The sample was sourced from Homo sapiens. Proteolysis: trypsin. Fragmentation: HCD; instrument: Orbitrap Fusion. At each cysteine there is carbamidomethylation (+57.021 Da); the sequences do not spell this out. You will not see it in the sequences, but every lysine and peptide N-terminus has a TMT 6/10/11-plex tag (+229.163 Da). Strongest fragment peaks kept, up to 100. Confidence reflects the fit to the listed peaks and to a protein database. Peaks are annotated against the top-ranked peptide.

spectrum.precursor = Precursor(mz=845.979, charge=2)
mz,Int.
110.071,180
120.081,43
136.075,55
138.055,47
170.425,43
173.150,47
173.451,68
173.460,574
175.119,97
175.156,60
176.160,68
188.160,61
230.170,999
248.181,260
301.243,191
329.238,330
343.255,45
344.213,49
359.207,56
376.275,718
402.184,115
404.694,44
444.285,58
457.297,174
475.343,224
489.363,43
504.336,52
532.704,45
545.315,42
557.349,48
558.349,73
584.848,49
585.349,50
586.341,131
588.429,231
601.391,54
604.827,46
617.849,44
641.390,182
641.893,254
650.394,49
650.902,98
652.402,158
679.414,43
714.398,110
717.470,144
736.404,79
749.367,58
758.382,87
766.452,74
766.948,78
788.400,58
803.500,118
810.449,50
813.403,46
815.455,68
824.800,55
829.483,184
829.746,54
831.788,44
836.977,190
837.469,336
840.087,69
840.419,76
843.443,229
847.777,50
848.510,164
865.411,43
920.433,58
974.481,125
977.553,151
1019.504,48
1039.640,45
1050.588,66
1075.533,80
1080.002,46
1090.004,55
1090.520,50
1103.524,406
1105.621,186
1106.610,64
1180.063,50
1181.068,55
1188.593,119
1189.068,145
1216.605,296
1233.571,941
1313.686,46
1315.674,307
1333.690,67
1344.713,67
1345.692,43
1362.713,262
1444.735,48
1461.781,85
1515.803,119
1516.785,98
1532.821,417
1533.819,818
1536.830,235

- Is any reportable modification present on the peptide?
  No, nothing to report.

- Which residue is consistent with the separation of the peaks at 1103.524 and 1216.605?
  The distance between the peaks is 113.081, which fits the residue mass of leucine or isoleucine (L/I), 113.084.

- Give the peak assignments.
  y1+ +K 376.275
y2+ +V 475.343
y3+ +L 588.429
y4+ +E 717.470
y5+ +M 848.510
y6+ +E 977.553
y7+ +Q 1105.621
y9+ +QE 1362.713
b1+ +V 329.238
b2+ +Q 457.297
b3+ +E 586.341
b4+ +Q 714.398
b5+ +E 843.443
b6+ +M 974.481
b7+ +E 1103.524
b8+ +L 1216.605
b9+ +V 1315.674
y9-H2O+ 1344.713
y9-NH3+ 1345.692
a1+ 301.243
a3+ 558.349
a7+ 1075.533
precursor-H2O++ 836.977
precursor-NH3++ 837.469
cleaved tag 230.170

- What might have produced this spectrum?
  VQEQEMELVK - confident

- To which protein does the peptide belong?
  Echinoderm microtubule-associated protein-like 3 (EML3, Q32P44), residues 25 to 34.

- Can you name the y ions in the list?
  y1, y2, y3, y4, y5, y6, y7 and y9.